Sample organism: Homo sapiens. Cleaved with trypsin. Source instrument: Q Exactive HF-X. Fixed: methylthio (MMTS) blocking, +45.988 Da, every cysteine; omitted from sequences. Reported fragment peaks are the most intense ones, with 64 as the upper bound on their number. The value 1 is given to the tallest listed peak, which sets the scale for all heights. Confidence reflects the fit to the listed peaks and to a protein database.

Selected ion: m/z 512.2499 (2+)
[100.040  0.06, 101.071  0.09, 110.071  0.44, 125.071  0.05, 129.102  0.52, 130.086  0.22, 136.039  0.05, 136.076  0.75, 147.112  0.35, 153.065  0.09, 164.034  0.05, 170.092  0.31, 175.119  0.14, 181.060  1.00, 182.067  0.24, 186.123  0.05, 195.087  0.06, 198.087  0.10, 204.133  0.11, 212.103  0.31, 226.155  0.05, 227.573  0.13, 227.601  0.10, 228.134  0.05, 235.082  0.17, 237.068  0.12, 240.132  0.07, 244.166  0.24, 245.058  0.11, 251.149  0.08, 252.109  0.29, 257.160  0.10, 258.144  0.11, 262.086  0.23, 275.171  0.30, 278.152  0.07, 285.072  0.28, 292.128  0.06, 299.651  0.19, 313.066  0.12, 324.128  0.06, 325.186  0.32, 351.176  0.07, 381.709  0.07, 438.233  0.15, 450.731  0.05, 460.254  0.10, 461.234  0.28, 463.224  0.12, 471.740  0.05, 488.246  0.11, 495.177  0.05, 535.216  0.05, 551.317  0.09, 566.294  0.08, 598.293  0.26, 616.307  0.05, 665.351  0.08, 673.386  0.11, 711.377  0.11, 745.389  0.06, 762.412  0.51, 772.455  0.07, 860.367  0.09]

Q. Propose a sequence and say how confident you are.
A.
1. NM[+15.9949]PNLYQK (firm)

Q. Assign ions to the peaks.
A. 101.071 -> imm(Q), 129.102 -> y1-H2O, 130.086 -> y1-NH3, 136.076 -> imm(Y), 147.112 -> y1, 198.087 -> b2-CH4SO, 245.058 -> b2-NH3, 257.160 -> y2-H2O, 258.144 -> y2-NH3, 262.086 -> b2, 275.171 -> y2, 325.186 -> internal PNL, 381.709 -> y6 2+, 438.233 -> y3, 488.246 -> internal PNLY, 551.317 -> y4, 616.307 -> internal PNLYQ, 745.389 -> y6-NH3, 762.412 -> y6, 860.367 -> b7-NH3

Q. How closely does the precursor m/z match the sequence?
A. Calc. m/z 512.2500, error -0.3 ppm.

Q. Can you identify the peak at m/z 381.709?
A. The ion at m/z 381.709 is y6 2+, corresponding to the last 6 residues (PNLYQK), charge 2+.